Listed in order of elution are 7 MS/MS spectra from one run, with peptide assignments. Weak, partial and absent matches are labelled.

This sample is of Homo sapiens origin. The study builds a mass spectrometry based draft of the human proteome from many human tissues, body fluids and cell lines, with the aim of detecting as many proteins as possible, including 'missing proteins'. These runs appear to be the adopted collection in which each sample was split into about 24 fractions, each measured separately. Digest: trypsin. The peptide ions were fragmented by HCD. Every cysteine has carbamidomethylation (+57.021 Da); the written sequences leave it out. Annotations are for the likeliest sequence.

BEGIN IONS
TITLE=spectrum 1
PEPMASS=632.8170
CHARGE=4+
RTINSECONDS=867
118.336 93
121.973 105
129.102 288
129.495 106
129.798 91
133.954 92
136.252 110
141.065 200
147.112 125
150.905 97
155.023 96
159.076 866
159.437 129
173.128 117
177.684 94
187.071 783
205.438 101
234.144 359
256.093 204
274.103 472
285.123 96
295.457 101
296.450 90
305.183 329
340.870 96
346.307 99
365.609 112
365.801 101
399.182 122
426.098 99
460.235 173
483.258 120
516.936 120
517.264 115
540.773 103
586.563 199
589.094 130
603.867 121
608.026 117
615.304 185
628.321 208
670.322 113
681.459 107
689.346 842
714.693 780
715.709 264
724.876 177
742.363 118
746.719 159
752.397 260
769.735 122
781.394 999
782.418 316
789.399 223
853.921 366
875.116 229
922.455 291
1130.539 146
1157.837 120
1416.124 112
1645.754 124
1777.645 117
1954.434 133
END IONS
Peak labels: 147.112 is y1 +K; 234.144 is y2 +S; 305.183 is y3 +A; 517.264 is y5 +PN(deam); 689.346 is y13 2+; 724.876 is y14 2+ +A; 789.399 is y15 2+ +E; 853.921 is y16 2+ +E; 922.455 is y17 2+ +H; 615.304 is y17 3+; 714.693 is y20 3+ +GIK; 752.397 is y21 3+ +L; 781.394 is y22 3+ +S; 187.071 is b2 +GE; 274.103 is b3 +S; 540.773 is b10 2+; 129.102 is y1-H2O; 256.093 is b3-H2O; 159.076 is a2; 628.321 is parent-H2O 4+
Ranking:
1. GESLGIKHEEAPGHRPTTNPN(deam)ASK: 95%
Cleavages seen: 12 of 23; Protein: Cysteine and glycine-rich protein 1 (CSRP1, P21291); Residues whose order the peaks leave open: G1-E2, G5-K7, P12-N19, P20-N21

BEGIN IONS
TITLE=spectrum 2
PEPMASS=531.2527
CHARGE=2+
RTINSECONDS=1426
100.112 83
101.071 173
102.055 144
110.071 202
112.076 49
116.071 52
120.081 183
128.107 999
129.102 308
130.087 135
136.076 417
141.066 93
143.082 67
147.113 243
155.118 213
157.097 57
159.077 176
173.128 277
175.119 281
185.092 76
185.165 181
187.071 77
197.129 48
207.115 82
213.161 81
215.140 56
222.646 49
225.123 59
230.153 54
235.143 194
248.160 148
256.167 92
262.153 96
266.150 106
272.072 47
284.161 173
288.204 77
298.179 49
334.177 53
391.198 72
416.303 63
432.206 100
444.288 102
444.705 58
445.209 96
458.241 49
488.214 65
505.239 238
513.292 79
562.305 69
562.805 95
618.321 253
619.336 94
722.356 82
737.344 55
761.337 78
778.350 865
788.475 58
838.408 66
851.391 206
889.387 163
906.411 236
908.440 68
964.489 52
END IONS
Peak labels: 175.119 is y1 +R; 262.153 is y2 +S; 391.198 is y3 +E; 505.239 is y4 +N; 618.321 is y5 +L; 778.350 is y6 +C; 906.411 is y7 +Q; 284.161 is b2 +(ac)-LQ; 488.214 is y4-NH3; 761.337 is y6-NH3; 889.387 is y7-NH3; 444.705 is y7-H2O 2+; 266.150 is b2-H2O; 128.107 is a1; 256.167 is a2; 101.071 is imm(Q); 102.055 is imm(E)
Ranking:
1. (ac)-LQCLNESR: 99%
Cleavages seen: 7 of 7; Protein: PITH domain-containing protein 1 (PITHD1, Q9GZP4); Residues whose order the peaks leave open: none

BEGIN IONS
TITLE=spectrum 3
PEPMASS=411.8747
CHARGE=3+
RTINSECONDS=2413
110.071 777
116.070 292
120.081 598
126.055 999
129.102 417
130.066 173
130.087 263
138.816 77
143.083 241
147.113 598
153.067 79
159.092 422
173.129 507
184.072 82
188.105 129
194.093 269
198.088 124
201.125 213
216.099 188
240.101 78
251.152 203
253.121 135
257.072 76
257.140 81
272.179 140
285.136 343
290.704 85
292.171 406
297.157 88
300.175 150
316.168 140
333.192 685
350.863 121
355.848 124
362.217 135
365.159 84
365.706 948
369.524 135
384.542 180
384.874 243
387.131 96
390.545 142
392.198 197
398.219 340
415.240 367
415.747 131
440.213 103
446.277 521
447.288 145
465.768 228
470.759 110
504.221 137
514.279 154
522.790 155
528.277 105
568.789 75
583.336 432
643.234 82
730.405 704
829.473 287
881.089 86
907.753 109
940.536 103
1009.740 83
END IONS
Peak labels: 147.113 is y1 +K; 333.192 is y2 +W; 446.277 is y3 +I; 583.336 is y4 +H; 292.171 is y4 2+; 730.405 is y5 +F; 365.706 is y5 2+; 829.473 is y6 +V; 415.240 is y6 2+; 465.768 is y7 2+ +T; 522.790 is y8 2+ +N; 129.102 is y1-H2O; 130.087 is y1-NH3; 316.168 is y2-NH3; 387.131 is b3-H2O; 440.213 is b4-CH4SO; 390.545 is parent-CH4SO 3+; 173.129 is TV-CO internal; 188.105 is NT-CO internal; 198.088 is NT-H2O internal; 201.125 is TV internal; 216.099 is NT internal; 251.152 is HI internal; 257.140 is FH-CO internal; 285.136 is FH internal; 398.219 is FHI internal; 110.071 is imm(H); 120.081 is imm(F); 159.092 is imm(W)
Ranking:
1. (ac)-M(ox)NTVFHIWK: 99%
Cleavages seen: 8 of 8; Protein: Protein NipSnap homolog 3A (NIPSNAP3A, Q9UFN0); Residues whose order the peaks leave open: none

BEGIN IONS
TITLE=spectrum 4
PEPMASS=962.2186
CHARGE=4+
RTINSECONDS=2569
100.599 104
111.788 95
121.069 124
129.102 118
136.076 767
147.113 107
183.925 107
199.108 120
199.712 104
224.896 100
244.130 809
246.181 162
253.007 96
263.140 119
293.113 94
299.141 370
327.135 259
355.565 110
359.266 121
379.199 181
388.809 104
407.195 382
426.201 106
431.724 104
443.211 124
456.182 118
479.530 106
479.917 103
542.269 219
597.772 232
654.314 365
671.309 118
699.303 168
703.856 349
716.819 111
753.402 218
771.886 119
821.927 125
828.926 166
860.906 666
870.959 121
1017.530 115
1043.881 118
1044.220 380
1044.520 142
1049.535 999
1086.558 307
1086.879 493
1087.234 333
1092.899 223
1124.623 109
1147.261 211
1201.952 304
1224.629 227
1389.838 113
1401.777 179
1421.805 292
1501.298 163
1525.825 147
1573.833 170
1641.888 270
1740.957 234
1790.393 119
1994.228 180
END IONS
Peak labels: 147.113 is y1 +K; 246.181 is y2 +V; 359.266 is y3 +L; 870.959 is y15 2+; 1049.535 is y28 3+; 244.130 is b3 +SGV; 407.195 is b4 +Y; 699.303 is b6 +YE; 129.102 is y1-H2O; 379.199 is a4; 671.309 is a6; 426.201 is VYY internal; 136.076 is imm(Y)
Ranking:
1. SGVYYEPSCTQNVNHGVLVVGYGDLNGKEYWLVK isolated at M+1: 20%
2. SGVYYEPSCTQN(deam)VNHGVLVVGYGDLNGKEYWLVK: 10%
3. SGVYYEPSCTQNVN(deam)HGVLVVGYGDLNGKEYWLVK: 10%
4. SGVYYEPSCTQNVNHGVLVVGYGDLN(deam)GKEYWLVK: 10%
5. another sequence or form: 50%

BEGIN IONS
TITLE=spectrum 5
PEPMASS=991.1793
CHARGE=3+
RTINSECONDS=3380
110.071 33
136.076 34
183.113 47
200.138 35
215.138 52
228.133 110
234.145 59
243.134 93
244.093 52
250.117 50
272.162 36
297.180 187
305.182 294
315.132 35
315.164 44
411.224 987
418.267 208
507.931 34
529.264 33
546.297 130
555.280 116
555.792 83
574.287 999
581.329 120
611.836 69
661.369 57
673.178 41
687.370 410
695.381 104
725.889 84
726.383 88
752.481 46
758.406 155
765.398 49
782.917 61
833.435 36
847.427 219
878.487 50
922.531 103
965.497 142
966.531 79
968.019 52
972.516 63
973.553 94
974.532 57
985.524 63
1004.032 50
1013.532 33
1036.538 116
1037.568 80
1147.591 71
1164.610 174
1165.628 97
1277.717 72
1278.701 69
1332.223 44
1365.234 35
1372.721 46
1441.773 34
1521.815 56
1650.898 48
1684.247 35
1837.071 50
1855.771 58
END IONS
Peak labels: 765.398 is y6; 878.487 is y7 +I; 965.497 is y8 +S; 1036.538 is y9 +A; 1164.610 is y10 +Q; 1277.717 is y11 +I; 243.134 is b2 +LE; 972.516 is b9; 555.280 is b10 2+ +H; 611.836 is b11 2+ +I; 661.369 is b12 2+ +V; 725.889 is b13 2+ +E; 782.917 is b14 2+ +N; 847.427 is b15 2+ +E; 968.019 is b17 2+ +IQ; 1147.591 is y10-NH3; 574.287 is y10-NH3 2+; 215.138 is a2; 272.162 is ASI internal; 110.071 is imm(H)
Ranking:
1. LETADKQSVHIVENEIQASIDQIFSR isolated at M+1: 90%
Cleavages seen: 13 of 25; Protein: Golgi SNAP receptor complex member 2 (GOSR2, O14653); Residues whose order the peaks leave open: L1-E2, T3-V9, D21-R26

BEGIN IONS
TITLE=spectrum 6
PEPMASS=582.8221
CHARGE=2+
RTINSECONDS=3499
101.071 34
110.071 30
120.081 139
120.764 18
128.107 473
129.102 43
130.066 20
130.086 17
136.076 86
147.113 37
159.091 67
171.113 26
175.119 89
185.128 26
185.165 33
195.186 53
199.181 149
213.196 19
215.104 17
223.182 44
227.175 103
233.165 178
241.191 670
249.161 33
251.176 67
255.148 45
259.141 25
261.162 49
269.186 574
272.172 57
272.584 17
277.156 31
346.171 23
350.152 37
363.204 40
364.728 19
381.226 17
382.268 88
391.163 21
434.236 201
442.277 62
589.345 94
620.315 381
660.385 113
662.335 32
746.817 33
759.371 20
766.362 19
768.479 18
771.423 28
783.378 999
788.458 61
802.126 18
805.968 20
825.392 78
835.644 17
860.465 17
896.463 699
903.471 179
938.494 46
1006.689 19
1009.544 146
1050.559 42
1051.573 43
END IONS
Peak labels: 175.119 is y1 +R; 434.236 is y4 +AST; 620.315 is y5 +W; 783.378 is y6 +Y; 896.463 is y7 +I; 1009.544 is y8 +L; 269.186 is b2 +(ac)-LL; 382.268 is b3 +I; 259.141 is y2-NH3; 346.171 is y3-NH3; 251.176 is b2-H2O; 128.107 is a1; 241.191 is a2; 199.181 is LI-CO internal; 227.175 is LI internal; 249.161 is IY-CO internal; 277.156 is IY internal; 350.152 is YW internal; 136.076 is imm(Y); 159.091 is imm(W)
Ranking:
1. (ac)-LLIYWASTR: 99%
Cleavages seen: 6 of 8; Protein: Immunoglobulin kappa variable 4-1 (IGKV4-1, P06312); Residues whose order the peaks leave open: A6-T8

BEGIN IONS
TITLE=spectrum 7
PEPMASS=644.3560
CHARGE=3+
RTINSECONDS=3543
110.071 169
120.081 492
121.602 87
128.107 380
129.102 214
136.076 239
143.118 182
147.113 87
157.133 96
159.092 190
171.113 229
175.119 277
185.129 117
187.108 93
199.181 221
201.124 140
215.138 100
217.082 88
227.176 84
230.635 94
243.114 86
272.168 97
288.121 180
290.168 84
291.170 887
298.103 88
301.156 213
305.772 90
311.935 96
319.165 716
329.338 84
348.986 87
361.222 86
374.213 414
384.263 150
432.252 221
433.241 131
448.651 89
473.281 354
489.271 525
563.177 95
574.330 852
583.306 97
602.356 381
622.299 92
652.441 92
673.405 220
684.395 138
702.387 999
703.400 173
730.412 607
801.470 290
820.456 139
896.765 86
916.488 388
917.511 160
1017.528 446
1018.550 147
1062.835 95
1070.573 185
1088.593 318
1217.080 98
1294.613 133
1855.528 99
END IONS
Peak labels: 175.119 is y1 +R; 374.213 is y3 +AQ; 473.281 is y4 +V; 574.330 is y5 +T; 702.387 is y6 +Q; 801.470 is y7 +V; 916.488 is y8 +D; 1017.528 is y9 +T; 319.165 is b2 +(ac)-LY; 432.252 is b3 +I; 489.271 is b4 +G; 602.356 is b5 +L; 673.405 is b6 +A; 730.412 is b7 +G; 1070.573 is y10-H2O; 301.156 is b2-H2O; 128.107 is a1; 291.170 is a2; 143.118 is IG-CO internal; 157.133 is LA-CO internal; 171.113 is IG internal; 185.129 is LA internal; 201.124 is TV internal; 217.082 is TD internal; 288.121 is ATD internal; 136.076 is imm(Y)
Ranking:
1. (ac)-LYIGLAGLATDVQTVAQR: 99%
Cleavages seen: 14 of 17; Protein: Proteasome subunit beta type-3 (PSMB3, P49720); Residues whose order the peaks leave open: L1-Y2, L8-A9, A16-Q17